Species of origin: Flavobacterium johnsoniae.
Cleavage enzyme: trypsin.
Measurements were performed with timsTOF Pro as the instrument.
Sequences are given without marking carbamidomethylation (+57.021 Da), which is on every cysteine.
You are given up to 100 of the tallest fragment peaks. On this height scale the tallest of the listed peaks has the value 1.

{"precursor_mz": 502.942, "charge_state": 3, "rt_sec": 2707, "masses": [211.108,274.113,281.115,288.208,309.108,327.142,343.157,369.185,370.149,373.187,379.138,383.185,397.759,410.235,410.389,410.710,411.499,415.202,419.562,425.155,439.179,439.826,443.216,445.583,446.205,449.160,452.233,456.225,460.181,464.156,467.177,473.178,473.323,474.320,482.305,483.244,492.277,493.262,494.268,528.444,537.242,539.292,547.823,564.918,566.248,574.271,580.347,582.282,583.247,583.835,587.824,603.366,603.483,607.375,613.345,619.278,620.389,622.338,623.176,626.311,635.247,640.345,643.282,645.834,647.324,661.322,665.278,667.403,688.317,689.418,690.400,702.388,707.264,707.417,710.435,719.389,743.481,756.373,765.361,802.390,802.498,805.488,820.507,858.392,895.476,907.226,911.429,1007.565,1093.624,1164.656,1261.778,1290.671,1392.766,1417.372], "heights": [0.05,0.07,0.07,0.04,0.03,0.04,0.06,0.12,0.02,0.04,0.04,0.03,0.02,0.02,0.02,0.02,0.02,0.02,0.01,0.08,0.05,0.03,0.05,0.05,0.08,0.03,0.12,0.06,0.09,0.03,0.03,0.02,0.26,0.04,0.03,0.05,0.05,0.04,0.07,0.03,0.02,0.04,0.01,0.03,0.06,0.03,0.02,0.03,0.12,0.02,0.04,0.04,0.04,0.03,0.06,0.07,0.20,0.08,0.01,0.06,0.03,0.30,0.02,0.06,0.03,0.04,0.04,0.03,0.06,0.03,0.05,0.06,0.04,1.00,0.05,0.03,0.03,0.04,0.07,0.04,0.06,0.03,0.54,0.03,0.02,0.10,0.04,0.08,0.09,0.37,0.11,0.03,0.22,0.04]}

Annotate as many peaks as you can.
y2 at 288.208, y4 at 473.323, y5 at 620.389, y6 at 707.417, y7 at 820.507, y9 at 1093.624, y10 at 1164.656, y11^2 at 640.345, y12 at 1392.766, b3 at 343.157, y5-NH3 at 603.366, y6-H2O at 689.418, y6-NH3 at 690.400, y7-H2O at 802.498, b2-NH3 at 211.108, DASW internal at 460.181

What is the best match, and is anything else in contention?
NIDASWLSFGKLR
Confidence in the match: 99%
Not ruled out: none close

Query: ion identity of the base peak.
m/z 707.417 corresponds to y6, i.e. the last 6 residues (SFGKLR), charge 1+.